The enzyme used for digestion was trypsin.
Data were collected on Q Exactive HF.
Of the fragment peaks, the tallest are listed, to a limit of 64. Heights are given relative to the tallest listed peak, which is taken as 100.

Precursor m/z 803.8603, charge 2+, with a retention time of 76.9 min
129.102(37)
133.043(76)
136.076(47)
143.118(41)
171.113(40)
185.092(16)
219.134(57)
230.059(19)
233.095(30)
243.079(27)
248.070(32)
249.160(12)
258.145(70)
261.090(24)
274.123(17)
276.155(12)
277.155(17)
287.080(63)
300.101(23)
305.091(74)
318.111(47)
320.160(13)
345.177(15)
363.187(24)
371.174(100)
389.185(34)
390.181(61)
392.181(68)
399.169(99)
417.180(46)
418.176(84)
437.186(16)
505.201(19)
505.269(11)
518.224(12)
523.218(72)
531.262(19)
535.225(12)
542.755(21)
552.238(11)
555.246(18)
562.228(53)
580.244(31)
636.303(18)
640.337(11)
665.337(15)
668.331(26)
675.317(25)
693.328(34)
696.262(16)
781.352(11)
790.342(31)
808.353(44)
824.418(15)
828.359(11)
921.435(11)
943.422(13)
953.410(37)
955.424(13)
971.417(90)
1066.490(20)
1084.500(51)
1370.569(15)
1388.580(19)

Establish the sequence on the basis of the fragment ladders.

The precursor, m/z 803.8603 with charge state 2+, has neutral mass 1605.706 Da.

Reading from the C-terminal end, the y series starts at water plus a proton (19.018):
y2 219.134: +200.116 = a gap consistent with L/I + S, or T + V
y3 276.155: +57.021 = G
y4 363.187: +87.032 = S
y5 523.218: +160.031 = C(+57.02)
y6 636.303: +113.085 = L/I
Delta mass, final y ion to intact peptide (MH+): 970.41 = a gap that this step does not resolve

b series, reading in from the N-terminus, initial value a proton (1.007):
b2 261.090: +260.083 = a gap consistent with E + M
b3 318.111: +57.021 = G
b4 417.180: +99.069 = V
b5 580.244: +163.064 = Y
b6 693.328: +113.084 = L/I
b7 808.353: +115.025 = D
b8 971.417: +163.064 = Y
b9 1084.500: +113.083 = L/I
b 1388.580: +304.080 = a gap that this step does not resolve
Delta mass, final b ion to full peptide (MH+ minus water): 200.12 = a gap consistent with L/I + S, or T + V

Result: (260.083 Da)GVYLDYLC[+57.0215]SG(200.116 Da), incomplete where a mass is shown. Leu and Ile weigh the same, so both are written L.

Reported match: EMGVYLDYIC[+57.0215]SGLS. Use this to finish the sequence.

260.083: EM, 260.083 by calculation
200.116: LS, 200.116 by calculation
The peptide's calculated mass is 1605.705 Da.

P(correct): 99%
Peaks accounted for: y2 +LS 219.134; y3 +G 276.155; y4 +S 363.187; y5 +C[+57.0215] 523.218; y6 +I 636.303; b2 +EM 261.090; b3 +G 318.111; b4 +V 417.180; b5 +Y 580.244; b6 +L 693.328; b7 +D 808.353; b8 +Y 971.417; b9 +I 1084.500; b12 +C[+57.0215]SG 1388.580; y3-18 258.145; y4-18 345.177; y7-18 781.352; b2-18 243.079; b3-18 300.101; b4-18 399.169; b5-18 562.228; b6-18 675.317; b7-18 790.342; b8-18 953.410; b9-18 1066.490; b12-18 1370.569; a2 233.095; a4 389.185; a8 943.422; internal-GL-28 143.118; internal-GL 171.113; internal-C[+57.0215]S-18 230.059; internal-C[+57.0215]S 248.070; internal-YL-28 249.160; internal-IC[+57.0215] 274.123; internal-YL 277.155; internal-C[+57.0215]SG-18 287.080; internal-C[+57.0215]SG 305.091; internal-GVY 320.160; internal-YLD 392.181; internal-IC[+57.0215]SG 418.176; internal-YIC[+57.0215] 437.186; internal-LDYI 505.269; internal-YLDY 555.246; Imm-C(cam) 133.043; Imm-Y 136.076